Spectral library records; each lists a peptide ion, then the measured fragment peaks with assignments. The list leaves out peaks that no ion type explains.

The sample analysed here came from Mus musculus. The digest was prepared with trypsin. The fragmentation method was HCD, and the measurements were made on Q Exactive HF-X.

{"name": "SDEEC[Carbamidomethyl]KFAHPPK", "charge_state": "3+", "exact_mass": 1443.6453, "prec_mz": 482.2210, "mz_values": [102.055, 110.072, 120.081, 129.103, 133.043, 147.113, 175.072, 203.066, 244.165, 341.219, 476.223, 492.758, 548.276, 612.796, 621.802, 679.314, 696.384], "intensity_values": [0.13, 0.34, 0.13, 0.31, 0.24, 0.15, 0.34, 0.34, 0.29, 1.00, 0.10, 0.12, 0.12, 0.19, 0.27, 0.18, 0.10], "label": ["E immonium", "H immonium", "F immonium", "y1-18", "C(cam) immonium", "y1", "a2", "b2", "y2", "y3", "p-18^3", "y8^2", "y9-18^2", "y10-18^2", "y10^2", "y11^2", "y6"]}
Certainty: very strong, 99%